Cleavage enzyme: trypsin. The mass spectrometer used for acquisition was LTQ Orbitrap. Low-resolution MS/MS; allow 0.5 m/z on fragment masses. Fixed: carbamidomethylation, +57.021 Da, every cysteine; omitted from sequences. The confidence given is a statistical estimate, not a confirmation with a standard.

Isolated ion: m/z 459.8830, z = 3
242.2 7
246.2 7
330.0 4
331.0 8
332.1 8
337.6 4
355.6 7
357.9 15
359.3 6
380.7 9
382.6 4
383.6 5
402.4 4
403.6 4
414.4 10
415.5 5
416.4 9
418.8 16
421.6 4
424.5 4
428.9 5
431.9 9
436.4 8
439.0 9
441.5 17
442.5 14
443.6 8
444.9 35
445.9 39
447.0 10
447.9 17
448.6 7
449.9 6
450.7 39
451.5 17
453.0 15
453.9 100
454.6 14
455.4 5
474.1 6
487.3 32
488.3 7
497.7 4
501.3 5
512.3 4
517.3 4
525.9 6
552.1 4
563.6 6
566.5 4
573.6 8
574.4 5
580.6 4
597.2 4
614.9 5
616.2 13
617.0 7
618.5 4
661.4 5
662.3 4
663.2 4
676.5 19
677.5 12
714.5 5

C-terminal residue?
Lysine, written K.

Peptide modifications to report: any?
Modifications to report: none.

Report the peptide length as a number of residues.
Length: 12 residues.

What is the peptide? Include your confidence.
RDSDQDSSRPSK
Assignment confidence: 0.95

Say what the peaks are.
487.3 y4 | 661.4 y6 | 453.0 y8++ | 445.9 b8++ | 616.2 b11++ | 453.9 prec-H2O+++ | 488.3 y4 M+1

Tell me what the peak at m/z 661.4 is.
The signal at m/z 661.4 is annotated y6: the last 6 residues (SSRPSK), charge 1+.